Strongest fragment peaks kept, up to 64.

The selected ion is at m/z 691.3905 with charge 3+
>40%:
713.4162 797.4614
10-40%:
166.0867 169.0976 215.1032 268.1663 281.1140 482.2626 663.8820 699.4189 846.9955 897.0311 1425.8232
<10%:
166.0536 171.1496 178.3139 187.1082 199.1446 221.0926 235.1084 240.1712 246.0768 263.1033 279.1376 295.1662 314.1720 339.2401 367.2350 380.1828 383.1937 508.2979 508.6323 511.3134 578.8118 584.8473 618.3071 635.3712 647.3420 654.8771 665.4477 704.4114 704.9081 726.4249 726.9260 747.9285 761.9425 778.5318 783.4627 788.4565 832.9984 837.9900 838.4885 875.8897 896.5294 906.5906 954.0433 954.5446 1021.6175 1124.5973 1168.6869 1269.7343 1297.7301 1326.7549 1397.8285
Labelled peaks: 166.09 y1; 169.10 int(PA); 171.15 int(VV-CO); 187.11 int(VD-CO); 199.14 int(VV); 215.10 int(VD); 263.10 y2-H2O; 268.17 int(VPA); 281.11 y2; 314.17 int(VVD); 367.24 int(VPAV); 380.18 y3; 482.26 int(PAVVD); 511.31 b9^2; 584.85 b10^2; 635.37 b11^2; 647.34 y6; 654.88 b12-H2O^2; 663.88 b12^2; 665.45 b6; 704.41 b13-H2O^2; 704.91 b13-NH3^2; 713.42 b13^2; 761.94 b14^2; 778.53 b7; 788.46 b15-H2O^2; 797.46 b15^2; 837.99 b16-H2O^2; 838.49 b16-NH3^2; 847.00 b16^2; 896.53 b17^2; 897.03 b17^2 isotope; 906.59 b8; 954.04 b18^2; 954.54 b18^2 isotope; 1021.62 b9; 1168.69 b10; 1269.73 b11; 1326.75 b12; 1397.83 a13; 1425.82 b13
Proposed sequence: KPARVILQDFTGVPAVVDF
Est. probability: 99%
Also possible: none in contention
Mods: none | Elemental formula: C97H154N24O26 | Explained intensity: 84% | Cleavages seen: 13 of 18 | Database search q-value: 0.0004 | Organism: Homo sapiens | Observed mass: 2071.150 Da

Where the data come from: The origin of the sample is Homo sapiens. Recorded for this sample: method: Orbitrap Fusion Lumos, chymotrypsin digest, EThcD. Enzyme used for proteolysis: chymotrypsin. Fragmentation mode: HCD.